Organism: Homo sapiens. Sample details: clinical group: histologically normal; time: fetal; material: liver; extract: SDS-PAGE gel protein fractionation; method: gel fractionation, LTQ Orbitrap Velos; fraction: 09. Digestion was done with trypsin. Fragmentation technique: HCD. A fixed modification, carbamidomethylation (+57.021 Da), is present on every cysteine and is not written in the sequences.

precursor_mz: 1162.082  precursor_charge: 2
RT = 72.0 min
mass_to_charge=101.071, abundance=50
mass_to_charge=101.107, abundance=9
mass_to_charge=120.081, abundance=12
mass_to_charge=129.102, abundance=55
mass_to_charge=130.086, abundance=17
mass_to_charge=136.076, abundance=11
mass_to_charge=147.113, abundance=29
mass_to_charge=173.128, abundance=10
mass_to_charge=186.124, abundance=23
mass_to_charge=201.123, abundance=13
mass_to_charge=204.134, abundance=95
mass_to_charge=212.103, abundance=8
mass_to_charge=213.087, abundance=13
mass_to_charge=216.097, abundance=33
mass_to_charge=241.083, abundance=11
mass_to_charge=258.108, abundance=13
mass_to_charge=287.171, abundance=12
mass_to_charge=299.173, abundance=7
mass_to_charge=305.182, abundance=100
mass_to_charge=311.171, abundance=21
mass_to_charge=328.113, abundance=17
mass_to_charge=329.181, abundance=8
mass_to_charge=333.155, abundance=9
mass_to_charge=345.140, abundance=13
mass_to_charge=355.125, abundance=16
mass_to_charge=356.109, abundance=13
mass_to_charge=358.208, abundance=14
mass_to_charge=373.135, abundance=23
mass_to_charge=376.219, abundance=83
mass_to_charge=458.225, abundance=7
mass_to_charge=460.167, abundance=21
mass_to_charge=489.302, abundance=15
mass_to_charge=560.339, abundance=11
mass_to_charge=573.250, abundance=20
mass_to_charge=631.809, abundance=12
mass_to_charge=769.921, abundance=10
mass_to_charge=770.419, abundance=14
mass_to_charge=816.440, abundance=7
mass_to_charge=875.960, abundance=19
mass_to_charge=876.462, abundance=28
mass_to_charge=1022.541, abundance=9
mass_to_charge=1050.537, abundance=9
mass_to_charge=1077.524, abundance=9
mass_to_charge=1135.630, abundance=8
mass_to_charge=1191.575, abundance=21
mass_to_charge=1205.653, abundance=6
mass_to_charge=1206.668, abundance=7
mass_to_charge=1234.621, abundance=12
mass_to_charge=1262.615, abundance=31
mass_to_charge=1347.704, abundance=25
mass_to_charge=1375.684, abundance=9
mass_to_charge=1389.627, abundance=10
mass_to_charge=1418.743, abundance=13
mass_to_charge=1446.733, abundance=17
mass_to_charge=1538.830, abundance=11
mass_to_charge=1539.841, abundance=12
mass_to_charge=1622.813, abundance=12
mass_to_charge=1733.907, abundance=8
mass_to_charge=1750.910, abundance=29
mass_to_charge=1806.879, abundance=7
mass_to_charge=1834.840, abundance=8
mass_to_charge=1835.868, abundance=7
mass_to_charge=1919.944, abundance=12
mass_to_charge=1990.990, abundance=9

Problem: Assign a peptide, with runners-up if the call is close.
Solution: LSQEDPDYGIRDLFNAIATGK (confidence 0.99)

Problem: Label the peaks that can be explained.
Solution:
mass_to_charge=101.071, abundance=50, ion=imm. Q
mass_to_charge=101.107, abundance=9, ion=imm. K
mass_to_charge=120.081, abundance=12, ion=imm. F
mass_to_charge=129.102, abundance=55, ion=y1-H2O
mass_to_charge=130.086, abundance=17, ion=y1-NH3
mass_to_charge=136.076, abundance=11, ion=imm. Y
mass_to_charge=147.113, abundance=29, ion=y1
mass_to_charge=173.128, abundance=10, ion=a2
mass_to_charge=186.124, abundance=23, ion=y2-H2O
mass_to_charge=201.123, abundance=13, ion=b2
mass_to_charge=204.134, abundance=95, ion=y2
mass_to_charge=212.103, abundance=8, ion=n/a
mass_to_charge=213.087, abundance=13, ion=DP internal
mass_to_charge=216.097, abundance=33, ion=SQ internal
mass_to_charge=241.083, abundance=11, ion=n/a
mass_to_charge=258.108, abundance=13, ion=QE internal
mass_to_charge=287.171, abundance=12, ion=y3-H2O
mass_to_charge=299.173, abundance=7, ion=NAI internal
mass_to_charge=305.182, abundance=100, ion=y3
mass_to_charge=311.171, abundance=21, ion=b3-H2O
mass_to_charge=328.113, abundance=17, ion=DPD internal
mass_to_charge=329.181, abundance=8, ion=b3
mass_to_charge=333.155, abundance=9, ion=FNA internal
mass_to_charge=345.140, abundance=13, ion=SQE internal
mass_to_charge=355.125, abundance=16, ion=QED-H2O internal
mass_to_charge=356.109, abundance=13, ion=n/a
mass_to_charge=358.208, abundance=14, ion=y4-H2O
mass_to_charge=373.135, abundance=23, ion=QED internal
mass_to_charge=376.219, abundance=83, ion=y4
mass_to_charge=458.225, abundance=7, ion=b4
mass_to_charge=460.167, abundance=21, ion=SQED internal
mass_to_charge=489.302, abundance=15, ion=y5
mass_to_charge=560.339, abundance=11, ion=y6
mass_to_charge=573.250, abundance=20, ion=b5
mass_to_charge=631.809, abundance=12, ion=n/a
mass_to_charge=769.921, abundance=10, ion=y14(2+)
mass_to_charge=770.419, abundance=14, ion=y14(2+)+i
mass_to_charge=816.440, abundance=7, ion=n/a
mass_to_charge=875.960, abundance=19, ion=y16(2+)
mass_to_charge=876.462, abundance=28, ion=y16(2+)+i
mass_to_charge=1022.541, abundance=9, ion=n/a
mass_to_charge=1050.537, abundance=9, ion=n/a
mass_to_charge=1077.524, abundance=9, ion=n/a
mass_to_charge=1135.630, abundance=8, ion=n/a
mass_to_charge=1191.575, abundance=21, ion=n/a
mass_to_charge=1205.653, abundance=6, ion=y11
mass_to_charge=1206.668, abundance=7, ion=n/a
mass_to_charge=1234.621, abundance=12, ion=n/a
mass_to_charge=1262.615, abundance=31, ion=n/a
mass_to_charge=1347.704, abundance=25, ion=n/a
mass_to_charge=1375.684, abundance=9, ion=n/a
mass_to_charge=1389.627, abundance=10, ion=b12
mass_to_charge=1418.743, abundance=13, ion=n/a
mass_to_charge=1446.733, abundance=17, ion=n/a
mass_to_charge=1538.830, abundance=11, ion=y14
mass_to_charge=1539.841, abundance=12, ion=y14+i
mass_to_charge=1622.813, abundance=12, ion=n/a
mass_to_charge=1733.907, abundance=8, ion=n/a
mass_to_charge=1750.910, abundance=29, ion=y16
mass_to_charge=1806.879, abundance=7, ion=n/a
mass_to_charge=1834.840, abundance=8, ion=n/a
mass_to_charge=1835.868, abundance=7, ion=n/a
mass_to_charge=1919.944, abundance=12, ion=n/a
mass_to_charge=1990.990, abundance=9, ion=n/a

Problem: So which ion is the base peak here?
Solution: The ion y3 gives the peak at m/z 305.182; it corresponds to the last 3 residues (TGK), charge 1+.

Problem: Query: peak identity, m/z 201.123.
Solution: m/z 201.123 is b2: the first 2 residues (LS), charge 1+.

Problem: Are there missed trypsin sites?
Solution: After R11; 1 in total.